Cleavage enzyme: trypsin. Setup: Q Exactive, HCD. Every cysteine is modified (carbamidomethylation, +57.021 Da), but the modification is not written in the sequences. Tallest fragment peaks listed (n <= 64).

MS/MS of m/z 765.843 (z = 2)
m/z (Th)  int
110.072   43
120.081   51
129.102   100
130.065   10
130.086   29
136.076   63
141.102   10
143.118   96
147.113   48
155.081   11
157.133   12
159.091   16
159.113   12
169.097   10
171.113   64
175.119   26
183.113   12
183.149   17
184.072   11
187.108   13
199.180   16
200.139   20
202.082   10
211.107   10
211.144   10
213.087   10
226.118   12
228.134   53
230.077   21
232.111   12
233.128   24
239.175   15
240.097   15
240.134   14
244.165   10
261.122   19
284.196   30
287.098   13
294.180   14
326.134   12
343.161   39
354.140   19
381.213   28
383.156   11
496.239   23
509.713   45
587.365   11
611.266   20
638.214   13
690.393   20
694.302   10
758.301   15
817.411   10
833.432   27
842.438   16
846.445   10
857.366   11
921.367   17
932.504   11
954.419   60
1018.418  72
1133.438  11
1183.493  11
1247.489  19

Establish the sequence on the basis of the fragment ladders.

The precursor's neutral mass is 1529.671 Da, given m/z 765.843 and charge 2+.

Reading the y ions from the C-terminus, with water plus a proton (19.018) as the start:
y1 147.113: +128.095 = K
y2 294.180: +147.067 = F
y3 381.213: +87.033 = S
y4 496.239: +115.026 = D
y5 611.266: +115.027 = D
y6 758.301: +147.035 = M(+15.99)
y7 921.367: +163.066 = Y
y8 1018.418: +97.051 = P
y9 1133.438: +115.020 = D
y10 1247.489: +114.051 = N
From the last y ion up to MH+: 283.19 = a stretch that the mass alone does not identify

b-ion series, N-terminus onward, starting at 1.007 (a proton):
b2 171.113: +170.106 = a gap consistent with A + V, or G + L/I
b3 284.196: +113.083 = L/I

Combined: {170.106}LNDPYM(+15.99)DDSFK. These steps give only the mass of each gap. Each L may be isoleucine.

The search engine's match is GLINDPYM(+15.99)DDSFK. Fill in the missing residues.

170.106: GL, 170.106 by calculation
Peptide mass: 1529.671 Da (calculated).

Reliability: 0.99
Ions assigned:
120.081	Imm-F
129.102	y1-H2O+
130.086	y1-NH3+
136.076	Imm-Y
143.118	a2+
147.113	y1+
171.113	b2+
200.139	internal IN-CO
202.082	internal ND-CO
213.087	internal DP
228.134	internal IN
230.077	internal ND
233.128	internal PY-CO
261.122	internal PY
284.196	b3+
294.180	y2+
343.161	internal IND
381.213	y3+
496.239	y4+
509.713	y8++
611.266	y5+
638.214	internal PYM(+15.99)DD
694.302	y6-CH4SO+
758.301	y6+
857.366	y7-CH4SO+
921.367	y7+
954.419	y8-CH4SO+
1018.418	y8+
1133.438	y9+
1183.493	y10-CH4SO+
1247.489	y10+